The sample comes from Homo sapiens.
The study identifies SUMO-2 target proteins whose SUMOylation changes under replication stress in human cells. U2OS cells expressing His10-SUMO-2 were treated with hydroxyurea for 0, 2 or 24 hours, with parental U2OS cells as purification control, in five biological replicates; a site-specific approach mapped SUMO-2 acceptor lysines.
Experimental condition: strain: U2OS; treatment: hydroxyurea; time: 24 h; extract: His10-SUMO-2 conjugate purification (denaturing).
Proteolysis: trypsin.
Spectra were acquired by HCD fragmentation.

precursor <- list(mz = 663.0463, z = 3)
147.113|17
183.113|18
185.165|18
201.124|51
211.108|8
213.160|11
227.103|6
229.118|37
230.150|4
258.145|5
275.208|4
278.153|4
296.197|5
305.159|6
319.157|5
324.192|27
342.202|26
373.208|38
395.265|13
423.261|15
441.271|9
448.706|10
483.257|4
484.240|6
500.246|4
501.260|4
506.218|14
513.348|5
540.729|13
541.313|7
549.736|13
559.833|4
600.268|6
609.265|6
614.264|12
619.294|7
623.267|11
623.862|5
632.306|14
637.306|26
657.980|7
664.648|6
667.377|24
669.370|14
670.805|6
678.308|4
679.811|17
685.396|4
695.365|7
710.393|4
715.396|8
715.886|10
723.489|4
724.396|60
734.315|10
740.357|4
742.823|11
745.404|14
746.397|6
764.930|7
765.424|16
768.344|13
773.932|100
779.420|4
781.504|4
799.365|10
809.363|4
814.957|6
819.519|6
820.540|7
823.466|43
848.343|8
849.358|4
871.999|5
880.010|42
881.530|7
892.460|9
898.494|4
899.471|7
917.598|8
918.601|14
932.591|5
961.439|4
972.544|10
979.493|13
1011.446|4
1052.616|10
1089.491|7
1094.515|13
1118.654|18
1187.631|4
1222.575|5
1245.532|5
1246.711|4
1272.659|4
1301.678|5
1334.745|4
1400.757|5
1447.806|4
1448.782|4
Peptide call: EVLVVNSQGEISRLSTKK
Reliability: confident, 99%
Close rivals: none
Mods: none
Precursor mass error: +3.1 ppm
Backbone bonds with an ion: 10 of 17
Order taken from the database: E1-V2, G9-E10, I11-T16
Peak annotations: 147.113 -> y1, 185.165 -> int VL-CO, 201.124 -> a2, 211.108 -> b2-H2O, 213.160 -> int VL, 229.118 -> b2, 230.150 -> int TK, 275.208 -> y2, 324.192 -> b3-H2O, 342.202 -> b3, 423.261 -> b4-H2O, 441.271 -> b4, 559.833 -> y10++, 623.862 -> y11++, 667.377 -> y12++, 715.396 -> y13-H2O++, 715.886 -> y13-NH3++, 724.396 -> y13++, 764.930 -> y14-H2O++, 765.424 -> y14-NH3++, 773.932 -> y14++, 814.957 -> y15-NH3++, 823.466 -> y15++, 880.010 -> y16++, 932.591 -> y8, 1118.654 -> y10, 1246.711 -> y11
Apparently also in the isolation window: EVRDHMQDSFLMQPEK, charge 3, m/z 663.98; its peaks: 373.208 -> y3, 500.246 -> b4, 632.306 -> y5, 637.306 -> b5, 768.344 -> b6, 892.460 -> y7, 979.493 -> y8, 1094.515 -> y9, 1222.575 -> y10, 1245.532 -> b10